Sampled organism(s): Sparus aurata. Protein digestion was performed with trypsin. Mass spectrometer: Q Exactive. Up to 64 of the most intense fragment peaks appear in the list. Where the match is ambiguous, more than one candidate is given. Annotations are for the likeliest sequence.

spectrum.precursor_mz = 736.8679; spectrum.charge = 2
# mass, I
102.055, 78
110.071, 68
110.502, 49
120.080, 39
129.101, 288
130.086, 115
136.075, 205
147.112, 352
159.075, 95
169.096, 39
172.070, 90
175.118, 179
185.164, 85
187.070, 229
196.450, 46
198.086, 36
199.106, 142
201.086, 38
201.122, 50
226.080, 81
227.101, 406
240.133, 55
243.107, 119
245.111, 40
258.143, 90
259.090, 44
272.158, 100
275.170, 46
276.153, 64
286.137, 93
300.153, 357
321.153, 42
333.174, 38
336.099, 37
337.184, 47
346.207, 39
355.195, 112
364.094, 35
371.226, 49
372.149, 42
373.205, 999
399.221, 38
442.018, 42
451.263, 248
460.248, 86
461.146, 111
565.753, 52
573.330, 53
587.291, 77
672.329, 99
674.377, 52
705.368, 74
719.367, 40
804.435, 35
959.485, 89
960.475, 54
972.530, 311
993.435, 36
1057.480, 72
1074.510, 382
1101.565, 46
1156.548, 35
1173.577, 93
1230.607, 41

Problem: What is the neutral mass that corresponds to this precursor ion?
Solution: It is 1471.721 Da, since (m/z − 1.00728) × 2 gives that value.

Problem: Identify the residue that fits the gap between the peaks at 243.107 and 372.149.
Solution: The gap comes to 129.042. The residue that fits is glutamate (E), residue mass 129.043.

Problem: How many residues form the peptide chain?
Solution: Length: 15 residues.

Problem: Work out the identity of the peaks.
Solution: 147.11 y1; 276.15 y2; 333.17 y3; 705.37 y7; 804.44 y8; 972.53 y10; 1101.57 y11; 1230.61 y12; 172.07 b2; 243.11 b3; 372.15 b4; 129.10 y1-H2O; 130.09 y1-NH3; 258.14 y2-H2O; 226.08 b3-NH3; 272.16 int AVT; 286.14 int VGE; 373.21 int VTAT; 102.06 immonium E

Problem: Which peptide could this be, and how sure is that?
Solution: NGAEEPAVTATVGEK
Assignment confidence: 0.99

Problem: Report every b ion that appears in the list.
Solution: b2, b3 and b4.

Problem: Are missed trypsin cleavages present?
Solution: It has none.